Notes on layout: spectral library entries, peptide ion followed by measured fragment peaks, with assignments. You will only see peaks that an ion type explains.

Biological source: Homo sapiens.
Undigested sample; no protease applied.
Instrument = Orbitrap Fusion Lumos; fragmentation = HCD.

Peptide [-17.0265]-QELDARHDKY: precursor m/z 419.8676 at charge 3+
	110.071: 0.106 (H immonium)
	136.076: 0.617 (Y immonium)
	182.081: 0.236 (y1)
	201.123: 0.078 (int LD-CO)
	213.087: 0.295 (a2)
	229.119: 0.127 (int LD)
	241.082: 0.302 (b2)
	244.129: 0.079 (int DK)
	253.093: 0.065 (int HD)
	310.176: 0.229 (y2)
	339.842: 0.054 (y8^3)
	343.172: 0.109 (int DAR)
	386.198: 0.121 (y6-H2O^2)
	386.690: 0.106 (y6-NH3^2)
	395.204: 0.576 (y6^2)
	425.203: 0.055 (y3)
	443.713: 0.188 (y7-H2O^2)
	444.206: 0.165 (y7-NH3^2)
	452.718: 1.000 (y7^2)
	480.232: 0.421 (int DARH)
	500.254: 0.056 (y8-H2O^2)
	500.750: 0.082 (y8-NH3^2)
	509.260: 0.591 (y8^2)
	538.762: 0.061 (b9^2)
	562.266: 0.059 (y4)
	564.778: 0.111 (y9-H2O^2)
	789.401: 0.080 (y6)
	904.429: 0.116 (y7)
P(correct): 99%

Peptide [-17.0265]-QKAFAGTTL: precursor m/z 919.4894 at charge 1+
	120.081: 0.125 (F immonium)
	191.118: 0.098 (int AF-CO)
	215.139: 0.128 (y2-H2O)
	219.112: 0.258 (int AF)
	233.150: 0.198 (y2)
	240.134: 0.482 (b2)
	276.134: 0.091 (int FAG)
	283.176: 0.096 (a3)
	311.171: 1.000 (b3)
	347.171: 0.103 (int AFAG)
	373.208: 0.117 (y4-H2O)
	377.182: 0.149 (int FAGT)
	430.245: 0.478 (a4)
	444.246: 0.189 (y5-H2O)
	458.240: 0.689 (b4)
	501.282: 0.637 (a5)
	529.277: 0.548 (b5)
	558.304: 0.147 (a6)
	568.288: 0.161 (b6-H2O)
	586.299: 0.301 (b6)
	591.314: 0.083 (y6-H2O)
	609.325: 0.124 (y6)
	659.352: 0.136 (a7)
	669.337: 0.754 (b7-H2O)
	687.346: 0.272 (b7)
	770.383: 0.457 (b8-H2O)
	788.396: 0.129 (b8)
	901.477: 0.454 (p-H2O)
P(correct): 99%